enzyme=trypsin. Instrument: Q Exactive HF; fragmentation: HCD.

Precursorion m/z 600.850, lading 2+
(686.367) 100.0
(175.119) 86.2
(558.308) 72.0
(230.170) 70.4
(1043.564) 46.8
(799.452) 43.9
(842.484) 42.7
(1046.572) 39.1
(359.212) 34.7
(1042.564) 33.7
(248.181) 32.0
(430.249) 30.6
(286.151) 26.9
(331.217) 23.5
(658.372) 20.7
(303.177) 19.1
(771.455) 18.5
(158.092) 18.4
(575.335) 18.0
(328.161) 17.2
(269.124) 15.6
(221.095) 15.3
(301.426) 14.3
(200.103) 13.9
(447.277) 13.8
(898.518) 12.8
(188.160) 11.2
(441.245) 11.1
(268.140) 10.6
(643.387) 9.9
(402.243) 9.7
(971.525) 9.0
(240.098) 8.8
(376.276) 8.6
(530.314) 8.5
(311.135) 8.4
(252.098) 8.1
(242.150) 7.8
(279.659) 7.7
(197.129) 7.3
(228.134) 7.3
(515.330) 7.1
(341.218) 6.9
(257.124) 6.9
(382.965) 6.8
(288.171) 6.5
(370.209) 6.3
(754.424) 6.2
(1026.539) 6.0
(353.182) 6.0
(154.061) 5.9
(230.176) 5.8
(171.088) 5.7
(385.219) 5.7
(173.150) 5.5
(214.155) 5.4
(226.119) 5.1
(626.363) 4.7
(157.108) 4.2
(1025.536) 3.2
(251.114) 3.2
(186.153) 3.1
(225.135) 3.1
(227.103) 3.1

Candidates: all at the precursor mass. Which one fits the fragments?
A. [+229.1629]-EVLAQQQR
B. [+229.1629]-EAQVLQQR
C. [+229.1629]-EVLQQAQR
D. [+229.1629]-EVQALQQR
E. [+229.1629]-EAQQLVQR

Option E.

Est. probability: 0.99
Explained peaks: 686.367 -> b4; 175.119 -> y1; 558.308 -> b3; 230.170 -> cleaved tag; 799.452 -> b5; 842.484 -> y7; 359.212 -> b1; 430.249 -> b2; 286.151 -> y2-NH3; 331.217 -> a1; 658.372 -> a4; 303.177 -> y2; 771.455 -> a5; 158.092 -> y1-NH3; 328.161 -> int. AQQ; 200.103 -> int. AQ; 898.518 -> b6; 441.245 -> int. AQQL; 643.387 -> y5; 402.243 -> y3; 530.314 -> a3; 242.150 -> int. QL; 228.134 -> int. VQ; 515.330 -> y4; 341.218 -> int. QLV; 257.124 -> int. QQ; 370.209 -> int. QQL; 754.424 -> y6-NH3; 385.219 -> y3-NH3; 214.155 -> int. QL-CO; 626.363 -> y5-NH3; 157.108 -> y1-H2O